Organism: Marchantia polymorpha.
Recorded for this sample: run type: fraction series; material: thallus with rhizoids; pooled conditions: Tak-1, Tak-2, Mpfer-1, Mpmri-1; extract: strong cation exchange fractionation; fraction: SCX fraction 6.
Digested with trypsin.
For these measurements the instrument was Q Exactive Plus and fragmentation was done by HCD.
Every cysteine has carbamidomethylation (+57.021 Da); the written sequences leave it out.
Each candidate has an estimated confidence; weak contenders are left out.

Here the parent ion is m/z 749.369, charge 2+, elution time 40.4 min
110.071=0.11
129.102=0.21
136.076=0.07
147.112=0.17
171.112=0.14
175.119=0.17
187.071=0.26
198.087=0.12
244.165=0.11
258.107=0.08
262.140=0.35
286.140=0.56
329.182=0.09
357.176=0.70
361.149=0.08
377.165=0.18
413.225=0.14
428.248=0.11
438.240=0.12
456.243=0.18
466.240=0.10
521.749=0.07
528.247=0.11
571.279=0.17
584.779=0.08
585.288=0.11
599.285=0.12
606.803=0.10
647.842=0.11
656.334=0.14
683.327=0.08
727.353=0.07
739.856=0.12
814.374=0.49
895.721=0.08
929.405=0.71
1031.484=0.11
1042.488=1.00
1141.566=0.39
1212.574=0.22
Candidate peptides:
#1 GEVAVLDSQADTHR	99%
Modifications: none
Formula: C61H100N20O24
Monoisotopic mass: 1496.7219 Da
Matched intensity: 71%
Bond coverage: 11 of 13
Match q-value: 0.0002
Interpreted peaks: 1042.488 y9; 929.405 y8; 357.176 b4; 286.140 b3; 814.374 y7; 1141.566 y10; 187.071 b2; 456.243 b5; 571.279 y10^2+; 175.119 y1; 171.112 int(VA); 413.225 y3; 656.334 y12^2+; 599.285 y5; 438.240 b5-18; 528.247 y4; 428.248 a5; 110.071 immonium H; 606.803 y11^2+; 329.182 a4; 727.353 y6; 521.749 y9^2+